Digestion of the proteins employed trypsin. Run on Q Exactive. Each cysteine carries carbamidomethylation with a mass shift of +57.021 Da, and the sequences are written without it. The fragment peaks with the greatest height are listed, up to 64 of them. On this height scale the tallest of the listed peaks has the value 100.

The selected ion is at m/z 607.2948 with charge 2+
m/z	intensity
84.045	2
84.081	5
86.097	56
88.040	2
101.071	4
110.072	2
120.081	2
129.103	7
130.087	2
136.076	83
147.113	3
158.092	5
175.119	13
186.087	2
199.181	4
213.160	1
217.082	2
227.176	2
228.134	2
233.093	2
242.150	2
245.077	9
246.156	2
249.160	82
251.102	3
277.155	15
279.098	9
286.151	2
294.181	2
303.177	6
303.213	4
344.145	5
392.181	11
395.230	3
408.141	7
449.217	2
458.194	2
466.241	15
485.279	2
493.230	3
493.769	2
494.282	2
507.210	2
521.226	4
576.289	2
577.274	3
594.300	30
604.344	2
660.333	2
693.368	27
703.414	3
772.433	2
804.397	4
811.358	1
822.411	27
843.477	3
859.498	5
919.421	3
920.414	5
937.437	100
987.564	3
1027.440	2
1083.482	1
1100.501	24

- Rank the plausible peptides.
  IYDEVQYQR - 0.99

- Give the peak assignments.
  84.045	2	immonium E-H2O
84.081	5	?
86.097	56	immonium L/I
88.040	2	immonium D
101.071	4	immonium Q
110.072	2	?
120.081	2	?
129.103	7	?
130.087	2	?
136.076	83	immonium Y
147.113	3	?
158.092	5	y1-NH3
175.119	13	y1
186.087	2	?
199.181	4	?
213.160	1	?
217.082	2	internal DE-CO
227.176	2	?
228.134	2	internal VQ
233.093	2	?
242.150	2	?
245.077	9	internal DE
246.156	2	?
249.160	82	a2
251.102	3	internal YD-CO
277.155	15	b2
279.098	9	internal YD
286.151	2	y2-NH3
294.181	2	?
303.177	6	y2
303.213	4	?
344.145	5	internal DEV
392.181	11	b3
395.230	3	?
408.141	7	internal YDE
449.217	2	y3-NH3
458.194	2	?
466.241	15	y3
485.279	2	?
493.230	3	a4
493.769	2	?
494.282	2	?
507.210	2	internal YDEV
521.226	4	b4
576.289	2	y4-H2O
577.274	3	y4-NH3
594.300	30	y4
604.344	2	?
660.333	2	?
693.368	27	y5
703.414	3	?
772.433	2	?
804.397	4	y6-H2O
811.358	1	?
822.411	27	y6
843.477	3	?
859.498	5	?
919.421	3	y7-H2O
920.414	5	y7-NH3
937.437	100	y7
987.564	3	?
1027.440	2	?
1083.482	1	y8-NH3
1100.501	24	y8

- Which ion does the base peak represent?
  m/z 937.437 = y7; the last 7 residues (DEVQYQR), charge 1+.

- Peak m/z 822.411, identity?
  That peak, m/z 822.411, is y6: the last 6 residues (EVQYQR), charge 1+.

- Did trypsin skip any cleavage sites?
  Missed sites: 0.